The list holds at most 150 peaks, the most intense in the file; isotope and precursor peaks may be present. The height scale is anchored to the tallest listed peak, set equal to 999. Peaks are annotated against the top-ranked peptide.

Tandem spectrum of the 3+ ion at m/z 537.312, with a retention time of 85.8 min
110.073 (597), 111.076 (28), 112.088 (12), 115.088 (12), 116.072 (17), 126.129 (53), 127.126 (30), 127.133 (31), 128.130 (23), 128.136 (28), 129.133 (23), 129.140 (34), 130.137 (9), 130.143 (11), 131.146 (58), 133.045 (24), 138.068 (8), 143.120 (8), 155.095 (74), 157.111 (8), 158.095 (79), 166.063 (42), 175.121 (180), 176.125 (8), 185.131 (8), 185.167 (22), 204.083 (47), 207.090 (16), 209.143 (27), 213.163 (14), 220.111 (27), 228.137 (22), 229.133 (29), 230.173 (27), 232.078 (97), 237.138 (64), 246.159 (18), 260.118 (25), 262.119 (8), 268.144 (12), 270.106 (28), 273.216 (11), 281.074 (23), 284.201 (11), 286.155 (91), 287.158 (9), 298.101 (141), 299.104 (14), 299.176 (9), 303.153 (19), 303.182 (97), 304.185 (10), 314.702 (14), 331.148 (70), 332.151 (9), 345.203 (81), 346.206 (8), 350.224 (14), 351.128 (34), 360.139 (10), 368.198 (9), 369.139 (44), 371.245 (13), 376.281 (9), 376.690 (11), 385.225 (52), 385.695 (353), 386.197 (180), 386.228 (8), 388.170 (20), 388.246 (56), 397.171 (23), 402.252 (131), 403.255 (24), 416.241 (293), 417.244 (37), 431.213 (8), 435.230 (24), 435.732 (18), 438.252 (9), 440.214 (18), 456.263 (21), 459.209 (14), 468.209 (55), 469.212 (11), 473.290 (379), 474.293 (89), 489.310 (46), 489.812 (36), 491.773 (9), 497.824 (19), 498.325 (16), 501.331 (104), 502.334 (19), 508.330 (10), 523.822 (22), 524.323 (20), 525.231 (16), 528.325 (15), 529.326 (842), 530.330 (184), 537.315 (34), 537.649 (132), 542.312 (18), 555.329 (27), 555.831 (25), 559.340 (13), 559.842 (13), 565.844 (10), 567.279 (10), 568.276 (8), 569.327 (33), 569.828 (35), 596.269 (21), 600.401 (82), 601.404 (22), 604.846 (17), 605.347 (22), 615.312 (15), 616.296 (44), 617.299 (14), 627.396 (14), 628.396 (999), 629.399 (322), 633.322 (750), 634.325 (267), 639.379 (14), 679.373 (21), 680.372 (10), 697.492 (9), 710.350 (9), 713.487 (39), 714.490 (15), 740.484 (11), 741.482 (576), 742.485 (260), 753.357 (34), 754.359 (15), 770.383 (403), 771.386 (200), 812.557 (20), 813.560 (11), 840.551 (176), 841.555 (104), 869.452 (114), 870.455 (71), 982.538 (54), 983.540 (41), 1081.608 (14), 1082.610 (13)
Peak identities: 175.121 [y1 +R], 246.159 [y2 +A], 303.182 [y3 +G], 402.252 [y4 +V], 473.290 [y5 +A], 633.322 [y6 +C[Carbamidomethyl]], 770.383 [y7 +H], 385.695 [y7 2+], 869.452 [y8 +V], 435.230 [y8 2+], 982.538 [y9 +L], 491.773 [y9 2+], 1081.608 [y10 +V], 345.203 [b1 +[TMT6plex]-D], 416.241 [b2 +A], 529.326 [b3 +L], 628.396 [b4 +V], 741.482 [b5 +L], 840.551 [b6 +V], 489.310 [b7 2+ +H], 569.327 [b8 2+ +C[Carbamidomethyl]], 604.846 [b9 2+ +A], 157.111 [y1-H2O], 158.095 [y1-NH3], 229.133 [y2-NH3], 286.155 [y3-NH3], 385.225 [y4-NH3], 456.263 [y5-NH3], 616.296 [y6-NH3], 753.357 [y7-NH3], 388.246 [a2], 501.331 [a3], 600.401 [a4], 713.487 [a5], 812.557 [a6], 537.315 [precursor 3+], 185.131 [internal AL], 185.167 [internal LV-CO], 204.083 [internal C[Carbamidomethyl]A-CO], 209.143 [internal VH-CO], 213.163 [internal LV], 228.137 [internal AVG], 232.078 [internal C[Carbamidomethyl]A], 237.138 [internal VH], 270.106 [internal HC[Carbamidomethyl]-CO], 284.201 [internal ALV], 298.101 [internal HC[Carbamidomethyl]], 299.176 [internal AVGA], 331.148 [internal C[Carbamidomethyl]AV], 350.224 [internal LVH], 369.139 [internal HC[Carbamidomethyl]A], 388.170 [internal C[Carbamidomethyl]AVG], 397.171 [internal VHC[Carbamidomethyl]], 468.209 [internal VHC[Carbamidomethyl]A], 110.073 [immonium H], 112.088 [immonium R-NH3], 133.045 [immonium C(cam)], 230.173 [intact tag], 126.129 [reporter ion], 127.126 [reporter ion], 127.133 [reporter ion], 128.130 [reporter ion], 128.136 [reporter ion], 129.133 [reporter ion], 129.140 [reporter ion], 130.137 [reporter ion], 130.143 [reporter ion], 131.146 [reporter ion], 111.076 [immonium H 13C], 176.125 [y1 13C], 287.158 [y3-NH3 13C], 299.104 [internal HC[Carbamidomethyl] 13C], 304.185 [y3 13C], 332.151 [internal C[Carbamidomethyl]AV 13C], 346.206 [b1 13C], 386.197 [y7 2+ 13C], 386.228 [y4-NH3 13C], 403.255 [y4 13C], 417.244 [b2 13C], 435.732 [y8 2+ 13C], 469.212 [internal VHC[Carbamidomethyl]A 13C], 474.293 [y5 13C], 489.812 [b7 2+ 13C], 502.334 [a3 13C], 530.330 [b3 13C], 569.828 [b8 2+ 13C], 601.404 [a4 13C], 605.347 [b9 2+ 13C], 617.299 [y6-NH3 13C], 629.399 [b4 13C], 634.325 [y6 13C], 714.490 [a5 13C], 742.485 [b5 13C], 754.359 [y7-NH3 13C], 771.386 [y7 13C], 813.560 [a6 13C], 841.555 [b6 13C], 870.455 [y8 13C], 983.540 [y9 13C], 1082.610 [y10 13C]
Peptide call: [TMT6plex]-DALVLVHC[Carbamidomethyl]AVGAR
ID confidence: firm, 99%
Modifications: a TMT 6/10/11-plex tag on the N-terminus and carbamidomethylation on C8; Molecular formula: C67[13C]4H121N20[15N]O19S; Theoretical neutral mass: 1608.8973 Da; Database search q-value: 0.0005; From protein: Rhodanese domain protein (Dhaf_1513, B8FP40); Residues: 252-264; Stretches of unproven order: none

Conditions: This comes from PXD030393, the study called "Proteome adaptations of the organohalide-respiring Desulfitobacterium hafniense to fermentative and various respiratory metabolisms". Sample organism: Desulfitobacterium hafniense DCB-2. Sample details: strain: DCB-2; material: cells; extract: OFF-Gel peptide fraction; fraction: 09. Peptides were produced with trypsin as the protease. Fragmentation by HCD; spectra measured on Orbitrap Fusion Lumos.